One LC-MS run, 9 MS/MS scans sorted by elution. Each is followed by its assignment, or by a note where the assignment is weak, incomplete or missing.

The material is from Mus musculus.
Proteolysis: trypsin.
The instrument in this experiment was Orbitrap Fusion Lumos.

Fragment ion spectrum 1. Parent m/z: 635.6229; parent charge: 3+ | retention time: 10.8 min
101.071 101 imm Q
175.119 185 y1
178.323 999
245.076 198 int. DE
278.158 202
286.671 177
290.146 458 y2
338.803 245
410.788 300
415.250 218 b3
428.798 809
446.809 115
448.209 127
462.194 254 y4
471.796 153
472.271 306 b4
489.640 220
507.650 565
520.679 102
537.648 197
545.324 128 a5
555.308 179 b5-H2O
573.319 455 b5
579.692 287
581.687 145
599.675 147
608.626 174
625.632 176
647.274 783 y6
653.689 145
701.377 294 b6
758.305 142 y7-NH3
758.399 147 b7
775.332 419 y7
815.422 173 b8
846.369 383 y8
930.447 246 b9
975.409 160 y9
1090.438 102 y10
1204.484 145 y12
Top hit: (+229.16)-GGAGTQGGDEAQGQGDDR
Est. probability: 99%
Alternatives: none
Calculated monoisotopic mass: 1903.8459 Da

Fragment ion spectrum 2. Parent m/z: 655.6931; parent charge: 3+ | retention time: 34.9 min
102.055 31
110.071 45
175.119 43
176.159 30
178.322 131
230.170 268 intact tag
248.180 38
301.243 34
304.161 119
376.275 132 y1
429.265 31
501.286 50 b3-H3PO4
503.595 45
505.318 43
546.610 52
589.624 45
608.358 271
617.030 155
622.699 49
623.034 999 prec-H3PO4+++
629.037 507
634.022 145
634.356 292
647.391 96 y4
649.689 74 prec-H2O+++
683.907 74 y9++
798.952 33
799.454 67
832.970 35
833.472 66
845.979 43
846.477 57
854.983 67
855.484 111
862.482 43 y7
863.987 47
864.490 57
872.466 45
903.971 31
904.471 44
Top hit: (+229.16)-TTS(+79.97)FK(+229.16)GASPSSK(+229.16)
Est. probability: 40%
Alternatives: (+229.16)-T(+79.97)TSFK(+229.16)GASPSSK(+229.16), probability 25%; (+229.16)-TT(+79.97)SFK(+229.16)GASPSSK(+229.16), probability 20%
The doubt is over which residue is modified.

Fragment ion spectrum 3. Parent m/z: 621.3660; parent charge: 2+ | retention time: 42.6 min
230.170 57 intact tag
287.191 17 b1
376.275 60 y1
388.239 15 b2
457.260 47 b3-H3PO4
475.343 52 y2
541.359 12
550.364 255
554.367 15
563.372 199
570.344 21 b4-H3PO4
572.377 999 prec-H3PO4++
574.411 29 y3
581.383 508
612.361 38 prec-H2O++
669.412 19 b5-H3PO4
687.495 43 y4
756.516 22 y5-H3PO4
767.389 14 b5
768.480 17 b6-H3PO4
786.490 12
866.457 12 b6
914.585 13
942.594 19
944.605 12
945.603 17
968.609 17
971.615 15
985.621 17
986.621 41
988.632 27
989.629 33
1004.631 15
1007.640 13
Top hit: (+229.16)-GTS(+79.97)LVVK(+229.16)
Est. probability: 98%
Alternatives: none
Calculated monoisotopic mass: 1240.7198 Da

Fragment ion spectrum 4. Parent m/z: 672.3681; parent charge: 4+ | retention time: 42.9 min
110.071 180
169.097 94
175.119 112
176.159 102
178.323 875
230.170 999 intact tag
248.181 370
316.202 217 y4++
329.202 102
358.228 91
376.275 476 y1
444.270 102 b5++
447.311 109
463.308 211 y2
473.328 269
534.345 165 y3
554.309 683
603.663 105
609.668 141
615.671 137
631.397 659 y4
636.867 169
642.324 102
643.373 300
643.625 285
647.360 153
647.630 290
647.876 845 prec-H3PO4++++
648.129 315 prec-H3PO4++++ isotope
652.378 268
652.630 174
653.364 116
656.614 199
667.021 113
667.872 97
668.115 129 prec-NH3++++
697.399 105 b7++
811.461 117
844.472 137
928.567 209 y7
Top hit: (+229.16)-K(+229.16)AGGDC(+45.99)K(+229.16)PTS(+79.97)PSLPASK(+229.16)
Est. probability: 80%
Alternatives: (+229.16)-K(+229.16)AGGDC(+45.99)K(+229.16)PT(+79.97)SPSLPASK(+229.16), probability 10%
The doubt is over which residue is modified.

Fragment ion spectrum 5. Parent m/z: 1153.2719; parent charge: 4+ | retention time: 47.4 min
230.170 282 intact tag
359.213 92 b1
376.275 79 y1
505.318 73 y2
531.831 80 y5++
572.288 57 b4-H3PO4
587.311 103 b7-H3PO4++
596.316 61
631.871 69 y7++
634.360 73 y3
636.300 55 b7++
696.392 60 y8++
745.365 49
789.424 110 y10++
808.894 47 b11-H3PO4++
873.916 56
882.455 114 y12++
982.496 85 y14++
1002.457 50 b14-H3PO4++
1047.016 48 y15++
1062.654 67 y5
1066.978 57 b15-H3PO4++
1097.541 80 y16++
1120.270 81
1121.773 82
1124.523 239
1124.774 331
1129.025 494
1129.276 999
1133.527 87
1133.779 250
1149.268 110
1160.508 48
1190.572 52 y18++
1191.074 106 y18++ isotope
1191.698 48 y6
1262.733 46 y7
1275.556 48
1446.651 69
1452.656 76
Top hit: (+229.16)-EGS(+79.97)SEK(+229.16)DEGEQEEEEGETEAEGEGEEAEAK(+229.16)EEK(+229.16)
Est. probability: 60%
Alternatives: (+229.16)-EGSS(+79.97)EK(+229.16)DEGEQEEEEGETEAEGEGEEAEAK(+229.16)EEK(+229.16), probability 40%
The doubt is over which residue is modified.

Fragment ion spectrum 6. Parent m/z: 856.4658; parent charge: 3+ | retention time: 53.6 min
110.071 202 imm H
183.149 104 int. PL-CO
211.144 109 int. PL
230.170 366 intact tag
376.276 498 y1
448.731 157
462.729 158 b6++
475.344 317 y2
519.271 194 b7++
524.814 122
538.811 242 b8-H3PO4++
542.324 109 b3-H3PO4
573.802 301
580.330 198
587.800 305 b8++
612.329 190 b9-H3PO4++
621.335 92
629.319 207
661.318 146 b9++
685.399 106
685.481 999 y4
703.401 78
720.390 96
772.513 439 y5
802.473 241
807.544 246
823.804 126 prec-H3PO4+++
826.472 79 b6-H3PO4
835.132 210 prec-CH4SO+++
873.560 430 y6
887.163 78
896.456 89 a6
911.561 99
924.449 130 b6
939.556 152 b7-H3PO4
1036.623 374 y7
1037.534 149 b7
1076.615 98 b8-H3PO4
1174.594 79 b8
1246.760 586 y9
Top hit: (+229.16)-RSS(+79.97)QGVLHM(+15.99)PLYTSPIVK(+229.16)
Est. probability: 55%
Alternatives: (+229.16)-RS(+79.97)SQGVLHM(+15.99)PLYTSPIVK(+229.16), probability 45%
The doubt is over which residue is modified.

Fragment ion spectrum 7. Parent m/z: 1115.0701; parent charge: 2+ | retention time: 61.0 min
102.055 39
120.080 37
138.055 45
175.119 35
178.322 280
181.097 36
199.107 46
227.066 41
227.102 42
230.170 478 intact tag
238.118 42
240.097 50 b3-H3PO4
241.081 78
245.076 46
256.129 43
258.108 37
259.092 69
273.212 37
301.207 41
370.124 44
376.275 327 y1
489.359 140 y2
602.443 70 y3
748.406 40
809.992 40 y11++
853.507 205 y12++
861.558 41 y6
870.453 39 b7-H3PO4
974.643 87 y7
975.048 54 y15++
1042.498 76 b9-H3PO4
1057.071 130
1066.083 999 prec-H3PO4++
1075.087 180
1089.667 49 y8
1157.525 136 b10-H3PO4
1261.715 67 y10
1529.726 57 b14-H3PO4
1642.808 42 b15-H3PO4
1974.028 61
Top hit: (+42.01)-AS(+79.97)GADSK(+229.16)GDDLSTAILK(+229.16)
Est. probability: 85%
Alternatives: (+42.01)-ASGADS(+79.97)K(+229.16)GDDLSTAILK(+229.16), probability 15%
The doubt is over which residue is modified.
Calculated monoisotopic mass: 2228.1343 Da

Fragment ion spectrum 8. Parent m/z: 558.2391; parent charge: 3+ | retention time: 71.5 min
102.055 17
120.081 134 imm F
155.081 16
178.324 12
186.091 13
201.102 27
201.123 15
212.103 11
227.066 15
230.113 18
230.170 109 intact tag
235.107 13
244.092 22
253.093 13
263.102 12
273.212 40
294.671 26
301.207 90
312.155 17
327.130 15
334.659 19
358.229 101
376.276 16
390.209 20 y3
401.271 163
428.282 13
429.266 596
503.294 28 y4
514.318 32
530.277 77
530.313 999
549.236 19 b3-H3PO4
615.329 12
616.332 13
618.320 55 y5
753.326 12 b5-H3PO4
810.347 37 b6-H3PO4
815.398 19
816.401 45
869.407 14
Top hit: (+229.16)-TC(+45.99)S(+79.97)FGGFDLTNR
Est. probability: 60%
Alternatives: (+229.16)-T(+79.97)C(+45.99)SFGGFDLTNR, probability 25%
The doubt is over which residue is modified.

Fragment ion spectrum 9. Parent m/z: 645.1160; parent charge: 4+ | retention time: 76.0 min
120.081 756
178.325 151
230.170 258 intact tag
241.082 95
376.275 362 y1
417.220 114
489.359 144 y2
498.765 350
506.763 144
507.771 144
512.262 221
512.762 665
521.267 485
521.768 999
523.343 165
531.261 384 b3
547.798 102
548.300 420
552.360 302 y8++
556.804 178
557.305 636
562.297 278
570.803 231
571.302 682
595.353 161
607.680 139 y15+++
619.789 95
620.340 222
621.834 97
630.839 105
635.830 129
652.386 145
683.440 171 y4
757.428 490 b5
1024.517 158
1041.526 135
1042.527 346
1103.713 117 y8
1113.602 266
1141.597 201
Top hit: (+229.16)-EGDIIPPLTGAT(+79.97)PPLIGHLK(+229.16)
Est. probability: 65%
Alternatives: (+229.16)-EGDIIPPLT(+79.97)GATPPLIGHLK(+229.16), probability 20%
The doubt is over which residue is modified.